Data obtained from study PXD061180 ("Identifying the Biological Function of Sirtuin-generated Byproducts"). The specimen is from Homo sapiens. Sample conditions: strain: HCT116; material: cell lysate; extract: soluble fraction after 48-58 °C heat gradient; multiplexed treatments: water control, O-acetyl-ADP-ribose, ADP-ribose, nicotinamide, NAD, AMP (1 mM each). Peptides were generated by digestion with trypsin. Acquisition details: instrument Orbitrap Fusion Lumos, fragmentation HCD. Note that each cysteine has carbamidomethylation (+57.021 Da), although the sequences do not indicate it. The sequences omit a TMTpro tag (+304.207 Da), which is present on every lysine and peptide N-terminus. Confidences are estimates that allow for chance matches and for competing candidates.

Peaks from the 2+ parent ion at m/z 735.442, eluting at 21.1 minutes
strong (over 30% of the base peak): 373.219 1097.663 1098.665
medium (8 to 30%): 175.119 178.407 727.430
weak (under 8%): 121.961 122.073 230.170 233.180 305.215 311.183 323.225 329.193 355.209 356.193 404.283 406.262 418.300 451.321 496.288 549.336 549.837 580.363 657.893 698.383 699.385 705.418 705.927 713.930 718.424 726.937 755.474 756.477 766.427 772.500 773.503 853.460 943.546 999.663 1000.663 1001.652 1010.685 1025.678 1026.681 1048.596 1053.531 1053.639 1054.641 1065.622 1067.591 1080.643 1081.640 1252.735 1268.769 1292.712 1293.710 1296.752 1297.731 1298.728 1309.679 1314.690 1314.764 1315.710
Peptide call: TPLRPLDPTR (prob. 0.90)
Molecular formula: C59[13C]7H113N17[15N]2O18 | Share of listed intensity explained: 38% | Bond coverage: 4 of 9 | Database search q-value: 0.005 | Source protein: Eukaryotic translation initiation factor 4 gamma 1 (EIF4G1, Q04637) | Residues: 647-656 | Neutral mass: 1468.869 Da
Peaks accounted for: y1 at 175.12, whole tag at 305.22, y3-H2O at 355.21, y3-NH3 at 356.19, y3 at 373.22, b1 at 406.26, b7++ at 549.34, y6 at 698.38, b4-NH3 at 755.47, b4 at 772.50, b7-NH3 at 1080.64, b7 at 1097.66